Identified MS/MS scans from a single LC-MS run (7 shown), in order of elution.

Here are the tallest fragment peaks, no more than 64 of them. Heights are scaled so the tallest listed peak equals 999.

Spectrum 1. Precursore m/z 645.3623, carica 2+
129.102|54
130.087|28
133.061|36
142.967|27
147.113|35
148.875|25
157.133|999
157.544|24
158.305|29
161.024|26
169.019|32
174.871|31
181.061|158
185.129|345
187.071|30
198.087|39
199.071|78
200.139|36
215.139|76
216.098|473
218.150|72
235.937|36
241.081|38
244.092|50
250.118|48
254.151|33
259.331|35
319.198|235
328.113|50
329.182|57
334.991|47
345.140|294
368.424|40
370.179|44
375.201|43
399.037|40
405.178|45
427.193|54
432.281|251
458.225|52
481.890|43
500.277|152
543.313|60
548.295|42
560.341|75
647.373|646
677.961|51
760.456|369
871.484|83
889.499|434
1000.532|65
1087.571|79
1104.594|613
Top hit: AISQELSQLTAK selected as M+1
Probability correct: 99%
Modified residues: none | Calculated monoisotopic mass: 1287.7034 Da | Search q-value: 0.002 | Organism: Candidatus Thiodictyon | Precursor neutral mass: 1288.710 Da (M+1 peak) | Stretches of unproven order: A1-I2, S3-Q4
Labelled peaks: 129.102 -> y1-H2O; 130.087 -> y1-NH3; 147.113 -> y1; 157.133 -> a2; 185.129 -> b2; 198.087 -> int(SQ-H2O); 200.139 -> y2-H2O; 215.139 -> int(LT); 216.098 -> int(SQ); 218.150 -> y2; 254.151 -> b3-H2O; 319.198 -> y3; 329.182 -> int(ISQ); 345.140 -> int(SQE); 432.281 -> y4; 458.225 -> int(ISQE); 500.277 -> y9-H2O++; 543.313 -> y5-NH3; 560.341 -> y5; 647.373 -> y6; 760.456 -> y7; 871.484 -> y8-H2O; 889.499 -> y8; 1000.532 -> y9-NH3; 1087.571 -> y10-NH3; 1104.594 -> y10

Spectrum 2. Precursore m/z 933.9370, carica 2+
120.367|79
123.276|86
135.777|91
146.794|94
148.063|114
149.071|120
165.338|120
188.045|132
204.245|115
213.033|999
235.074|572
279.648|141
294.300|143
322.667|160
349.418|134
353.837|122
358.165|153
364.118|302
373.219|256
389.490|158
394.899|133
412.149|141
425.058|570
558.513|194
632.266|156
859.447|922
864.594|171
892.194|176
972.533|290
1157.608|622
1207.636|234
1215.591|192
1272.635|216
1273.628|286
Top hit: M[Oxidation]SEMVDGQLGALNMPTR selected as M+1
Probability correct: 90%
Modified residues: oxidation on M1 | Calculated monoisotopic mass: 1864.8481 Da | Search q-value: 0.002 | Organism: Candidatus Thiodictyon | Precursor neutral mass: 1865.859 Da (M+1 peak) | Stretches of unproven order: M1-S2, M4-V5, G7-Q8, G10-M14, P15-R17
Labelled peaks: 235.074 -> b2; 364.118 -> b3; 373.219 -> y3; 859.447 -> y8; 972.533 -> y9; 1157.608 -> y11; 1272.635 -> y12; 1273.628 -> y12 iso1

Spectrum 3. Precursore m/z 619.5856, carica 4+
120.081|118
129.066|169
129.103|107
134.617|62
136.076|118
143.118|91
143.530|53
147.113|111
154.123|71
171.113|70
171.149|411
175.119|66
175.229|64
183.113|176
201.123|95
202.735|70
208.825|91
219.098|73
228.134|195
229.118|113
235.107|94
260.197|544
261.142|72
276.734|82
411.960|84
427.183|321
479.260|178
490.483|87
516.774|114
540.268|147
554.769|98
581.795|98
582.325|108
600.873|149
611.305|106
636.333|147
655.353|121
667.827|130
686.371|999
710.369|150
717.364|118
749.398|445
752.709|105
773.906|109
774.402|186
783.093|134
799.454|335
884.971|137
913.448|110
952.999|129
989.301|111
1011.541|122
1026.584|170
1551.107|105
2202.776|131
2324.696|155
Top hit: GAVVELHAYAVEAHNLLPEAEIK selected as M+2
Probability correct: 90%
Modified residues: none | Calculated monoisotopic mass: 2472.3013 Da | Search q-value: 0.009 | Organism: Candidatus Thiodictyon | Precursor neutral mass: 2474.313 Da (M+2 peak) | Stretches of unproven order: G1-A2, V4-L6, H7-A13, N15-L16, P18-E21
Labelled peaks: 129.066 -> b2; 129.103 -> y1-H2O; 136.076 -> imm Y; 143.118 -> int(AV-CO); 147.113 -> y1; 171.113 -> int(AV); 201.123 -> int(VE-CO); 228.134 -> b3; 229.118 -> int(VE); 235.107 -> int(AY); 260.197 -> y2; 427.183 -> int(PEAE); 479.260 -> int(VELH); 540.268 -> int(PEAEI); 582.325 -> y10++; 686.371 -> y6; 749.398 -> y20+++; 799.454 -> y7; 952.999 -> y17++; 1026.584 -> y9

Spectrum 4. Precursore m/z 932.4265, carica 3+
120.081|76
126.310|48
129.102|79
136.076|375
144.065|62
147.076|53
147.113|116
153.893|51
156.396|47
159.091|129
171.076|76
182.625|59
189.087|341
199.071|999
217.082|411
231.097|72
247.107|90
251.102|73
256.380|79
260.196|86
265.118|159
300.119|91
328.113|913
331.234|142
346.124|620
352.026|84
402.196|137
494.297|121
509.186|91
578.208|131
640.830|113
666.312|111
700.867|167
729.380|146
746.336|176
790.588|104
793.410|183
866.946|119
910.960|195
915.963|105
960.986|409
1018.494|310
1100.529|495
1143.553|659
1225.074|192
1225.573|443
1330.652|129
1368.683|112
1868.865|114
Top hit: DTEYSYDTSFQGRPNGAFTYYALK selected as M+1
Probability correct: 99%
Modified residues: none | Calculated monoisotopic mass: 2793.2558 Da | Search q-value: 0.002 | Organism: Candidatus Thiodictyon | Precursor neutral mass: 2794.258 Da (M+1 peak) | Stretches of unproven order: D1-T2, S5-Y6, T8-S9, R13-Y20
Labelled peaks: 120.081 -> imm F; 129.102 -> y1-H2O; 136.076 -> imm Y; 147.113 -> y1; 189.087 -> a2; 199.071 -> b2-H2O; 217.082 -> b2; 231.097 -> int(TE); 247.107 -> int(TY-H2O); 251.102 -> int(YS); 260.196 -> y2; 265.118 -> int(TY); 328.113 -> b3-H2O; 331.234 -> y3; 346.124 -> b3; 494.297 -> y4; 509.186 -> b4; 578.208 -> b5-H2O; 700.867 -> y12++; 729.380 -> y13++; 793.410 -> y14++; 866.946 -> y15++; 960.986 -> y17++; 1018.494 -> y18++; 1143.553 -> y20++; 1225.074 -> y21++; 1225.573 -> y21++ iso1

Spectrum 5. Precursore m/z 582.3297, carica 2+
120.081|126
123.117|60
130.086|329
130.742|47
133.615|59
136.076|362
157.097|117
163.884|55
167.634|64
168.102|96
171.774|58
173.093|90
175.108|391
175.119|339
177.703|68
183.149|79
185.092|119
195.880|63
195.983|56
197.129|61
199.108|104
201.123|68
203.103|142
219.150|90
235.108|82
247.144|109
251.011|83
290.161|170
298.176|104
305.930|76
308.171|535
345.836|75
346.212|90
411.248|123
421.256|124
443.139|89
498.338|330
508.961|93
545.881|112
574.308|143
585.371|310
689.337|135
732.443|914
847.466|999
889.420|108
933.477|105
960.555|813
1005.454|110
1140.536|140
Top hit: TTIDFSPLLR selected as M+1
Probability correct: 99%
Modified residues: none | Calculated monoisotopic mass: 1161.6394 Da | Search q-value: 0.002 | Organism: Candidatus Thiodictyon | Precursor neutral mass: 1162.645 Da (M+1 peak) | Stretches of unproven order: P7-L9
Labelled peaks: 120.081 -> imm F; 175.108 -> a2; 175.119 -> y1; 185.092 -> b2-H2O; 203.103 -> b2; 235.108 -> int(FS); 298.176 -> b3-H2O; 498.338 -> y4; 585.371 -> y5; 732.443 -> y6; 847.466 -> y7; 960.555 -> y8

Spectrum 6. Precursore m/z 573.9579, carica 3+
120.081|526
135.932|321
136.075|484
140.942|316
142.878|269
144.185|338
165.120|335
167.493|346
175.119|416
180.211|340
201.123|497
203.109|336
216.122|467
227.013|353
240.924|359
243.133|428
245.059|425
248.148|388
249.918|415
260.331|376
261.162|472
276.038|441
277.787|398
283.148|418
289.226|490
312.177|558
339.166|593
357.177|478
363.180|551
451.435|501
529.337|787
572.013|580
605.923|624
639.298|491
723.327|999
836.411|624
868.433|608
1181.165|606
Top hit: EVQVAQEVLQTMGMR selected as M+1
Probability correct: 90%
Modified residues: none | Calculated monoisotopic mass: 1717.8491 Da | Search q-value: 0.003 | Organism: Candidatus Thiodictyon | Precursor neutral mass: 1718.852 Da (M+1 peak) | Stretches of unproven order: E1-Q3, V4-V8, Q10-M12, G13-M14
Labelled peaks: 175.119 -> y1; 201.123 -> a2; 339.166 -> b3-H2O; 357.177 -> b3; 363.180 -> y3; 723.327 -> y6; 836.411 -> y7

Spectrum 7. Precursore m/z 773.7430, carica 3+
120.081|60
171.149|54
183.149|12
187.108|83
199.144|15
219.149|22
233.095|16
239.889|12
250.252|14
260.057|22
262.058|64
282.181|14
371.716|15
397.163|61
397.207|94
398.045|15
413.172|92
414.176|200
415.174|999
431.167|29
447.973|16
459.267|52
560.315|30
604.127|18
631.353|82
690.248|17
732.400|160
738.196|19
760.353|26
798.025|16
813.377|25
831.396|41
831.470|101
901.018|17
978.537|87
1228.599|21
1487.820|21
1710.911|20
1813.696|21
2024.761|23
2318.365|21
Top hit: VVTMEEAAPLADIFVTATGNLR selected as M+1
Probability correct: 90%
Modified residues: none | Calculated monoisotopic mass: 2317.1988 Da | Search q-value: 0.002 | Organism: Candidatus Thiodictyon | Precursor neutral mass: 2318.207 Da (M+1 peak) | Stretches of unproven order: T3-A7, P9-I13, G19-R22
Labelled peaks: 120.081 -> imm F; 171.149 -> a2; 199.144 -> b2; 282.181 -> b3-H2O; 397.207 -> int(PLAD); 459.267 -> y4; 560.315 -> y5; 631.353 -> y6; 732.400 -> y7; 760.353 -> b7; 813.377 -> b8-H2O; 831.396 -> b8; 831.470 -> y8; 978.537 -> y9; 1487.820 -> y14

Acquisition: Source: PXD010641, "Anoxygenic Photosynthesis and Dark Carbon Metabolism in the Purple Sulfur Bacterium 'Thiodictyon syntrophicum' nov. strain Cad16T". Sample: Candidatus Thiodictyon syntrophicum str. Cad16. Recorded for this sample: strain: Cad16T; genome: GCA_002813775.1; material: cells from in situ dialysis bag culture; medium: autotrophic Pfennig's medium II; setting: Lake Cadagno chemocline, in situ. Protease for the digest: trypsin. Instrument: Q Exactive; fragmentation: HCD.